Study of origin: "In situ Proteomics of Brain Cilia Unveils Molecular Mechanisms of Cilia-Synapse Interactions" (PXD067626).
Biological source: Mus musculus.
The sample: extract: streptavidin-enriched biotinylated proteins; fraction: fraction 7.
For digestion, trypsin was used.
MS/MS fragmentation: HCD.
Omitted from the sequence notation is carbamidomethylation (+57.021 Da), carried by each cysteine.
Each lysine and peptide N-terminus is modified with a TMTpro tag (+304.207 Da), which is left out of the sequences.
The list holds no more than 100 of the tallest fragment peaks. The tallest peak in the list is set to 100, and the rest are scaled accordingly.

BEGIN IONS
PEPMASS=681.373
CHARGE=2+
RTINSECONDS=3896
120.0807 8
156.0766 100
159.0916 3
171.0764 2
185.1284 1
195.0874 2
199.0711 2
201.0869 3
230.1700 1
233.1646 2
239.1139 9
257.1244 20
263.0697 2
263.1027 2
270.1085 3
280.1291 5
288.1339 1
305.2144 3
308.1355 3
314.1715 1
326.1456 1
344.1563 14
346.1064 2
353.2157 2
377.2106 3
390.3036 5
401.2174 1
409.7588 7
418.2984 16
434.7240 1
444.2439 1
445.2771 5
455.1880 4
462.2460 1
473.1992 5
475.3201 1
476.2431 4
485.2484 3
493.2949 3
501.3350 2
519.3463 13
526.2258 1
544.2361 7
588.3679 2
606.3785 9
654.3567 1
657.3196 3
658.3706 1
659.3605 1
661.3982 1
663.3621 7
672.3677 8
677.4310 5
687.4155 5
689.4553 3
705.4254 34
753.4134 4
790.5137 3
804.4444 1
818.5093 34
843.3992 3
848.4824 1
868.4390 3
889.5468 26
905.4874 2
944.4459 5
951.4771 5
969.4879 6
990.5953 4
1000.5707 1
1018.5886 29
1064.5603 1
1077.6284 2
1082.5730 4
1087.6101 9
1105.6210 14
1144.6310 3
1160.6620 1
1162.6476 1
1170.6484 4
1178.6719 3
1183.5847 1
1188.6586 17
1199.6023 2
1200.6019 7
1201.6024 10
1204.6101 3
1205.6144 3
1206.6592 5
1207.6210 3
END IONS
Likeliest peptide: ITWLAESTH
Est. probability: 99%
PTMs: only the fixed ones; Chemical formula: C56[13C]7H97N13[15N]2O18; Theoretical neutral mass: 1360.7312 Da; Matched intensity: 73%; Bond coverage: 8 of 8; From protein: Bifunctional glutamate/proline--tRNA ligase (Eprs1, Q8CGC7); Residues: 607-615; Precursor neutral mass: 1360.731 Da; Cleavage: one end was not made by the enzyme; Residues whose order the peaks leave open: none
Annotation: {"y1+": 156.0766, "imm. W": 159.0916, "int. LA": 185.1284, "int. AE": 201.0869, "y2-H2O+": 239.1139, "y2+": 257.1244, "int. TW": 288.1339, "tag ion": 305.2144, "int. LAE": 314.1715, "y3-H2O+": 326.1456, "y3+": 344.1563, "a1+": 390.3036, "int. TWL": 401.2174, "b1+": 418.2984, "y4-H2O+": 455.1880, "y4+": 473.1992, "b2-H2O+": 501.3350, "b2+": 519.3463, "y5-H2O+": 526.2258, "y5+": 544.2361, "y6+": 657.3196, "p-H2O++": 672.3677, "a3+": 677.4310, "b3-H2O+": 687.4155, "b3+": 705.4254, "a4+": 790.5137, "b4+": 818.5093, "y7+": 843.3992, "b5+": 889.5468, "y8+": 944.4459, "a6+": 990.5953, "b6-H2O+": 1000.5707, "b6+": 1018.5886, "a7+": 1077.6284, "b7-H2O+": 1087.6101, "b7+": 1105.6210, "a8+": 1178.6719, "b8-H2O+": 1188.6586, "b8+": 1206.6592}